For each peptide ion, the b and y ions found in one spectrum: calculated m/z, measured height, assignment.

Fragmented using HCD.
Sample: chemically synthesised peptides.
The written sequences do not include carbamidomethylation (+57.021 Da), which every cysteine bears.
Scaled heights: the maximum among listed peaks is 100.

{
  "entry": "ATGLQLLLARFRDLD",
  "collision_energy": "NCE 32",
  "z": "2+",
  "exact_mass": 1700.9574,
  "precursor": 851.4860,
  "msms": [[173.092,2,"b2"],[230.114,2,"b3"],[343.198,5,"b4"],[471.256,5,"b5"],[503.277,1,"y8^2+"],[518.257,2,"y4"],[559.819,1,"y9^2+"],[584.340,5,"b6"],[616.362,2,"y10^2+"],[665.325,5,"y5"],[670.912,10,"b12^2+"],[697.424,4,"b7"],[728.425,100,"b13^2+"],[736.933,2,"y12^2+"],[765.444,5,"y13^2+"],[784.967,22,"b14^2+"],[810.508,2,"b8"],[815.967,3,"y14^2+"],[821.426,2,"y6"],[892.464,1,"y7"],[1005.548,2,"y8"],[1037.647,2,"b10"],[1118.632,1,"y9"],[1231.716,1,"y10"],[1359.774,1,"y11"]]
}

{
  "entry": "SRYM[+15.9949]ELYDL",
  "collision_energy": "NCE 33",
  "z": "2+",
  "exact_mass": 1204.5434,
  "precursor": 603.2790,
  "msms": [[132.102,44,"y1"],[244.140,6,"b2"],[247.129,59,"y2"],[277.623,3,"b4^2+"],[342.145,15,"b5^2+"],[398.687,3,"b6^2+"],[407.204,5,"b3"],[410.192,5,"y3"],[554.239,15,"b4"],[683.282,100,"b5"],[796.366,87,"b6"],[959.429,40,"b7"],[1074.456,33,"b8"]]
}

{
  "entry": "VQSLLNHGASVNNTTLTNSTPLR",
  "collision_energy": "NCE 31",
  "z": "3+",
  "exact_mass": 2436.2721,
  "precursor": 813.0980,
  "msms": [[175.119,16,"y1"],[228.134,50,"b2"],[288.203,2,"y2"],[315.166,16,"b3"],[385.256,40,"y3"],[394.717,1,"y7^2+"],[425.233,2,"b8^2+"],[428.250,4,"b4"],[451.259,2,"y8^2+"],[460.751,2,"b9^2+"],[486.303,18,"y4"],[504.267,4,"b10^2+"],[541.334,2,"b5"],[573.336,29,"y5"],[610.823,5,"b12^2+"],[655.377,1,"b6"],[667.844,7,"b13^2+"],[687.378,54,"y6"],[718.368,6,"b14^2+"],[788.426,100,"y7"],[792.436,7,"b7"],[849.458,3,"b8"],[891.958,3,"y17^2+"],[901.510,52,"y8"],[920.495,12,"b9"],[948.980,2,"y18^2+"],[976.495,2,"b19^2+"],[1002.558,51,"y9"],[1005.522,3,"y19^2+"],[1007.527,10,"b10"],[1027.019,2,"b20^2+"],[1103.605,16,"y10"],[1105.580,15,"y21^2+"],[1106.595,17,"b11"],[1217.648,8,"y11"],[1220.638,9,"b12"],[1331.691,8,"y12"],[1334.681,5,"b13"],[1435.729,2,"b14"],[1536.776,1,"b15"],[1645.850,3,"y16"]]
}

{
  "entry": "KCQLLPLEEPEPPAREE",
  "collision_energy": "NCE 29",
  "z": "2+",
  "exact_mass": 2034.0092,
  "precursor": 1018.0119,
  "msms": [[148.060,3,"y1"],[289.133,13,"b2"],[417.191,10,"b3"],[433.204,3,"y3"],[530.276,20,"b4"],[601.294,4,"y5"],[643.360,79,"b5"],[696.836,2,"y12^2+"],[698.347,68,"y6"],[740.412,4,"b6"],[827.389,2,"y7"],[853.496,4,"b7"],[879.964,3,"b15^2+"],[924.442,36,"y8"],[944.485,6,"b16^2+"],[953.964,5,"y16^2+"],[982.539,7,"b8"],[1053.485,15,"y9"],[1111.582,10,"b9"],[1182.527,8,"y10"],[1295.611,4,"y11"],[1337.677,7,"b11"],[1392.664,100,"y12"],[1505.748,9,"y13"]]
}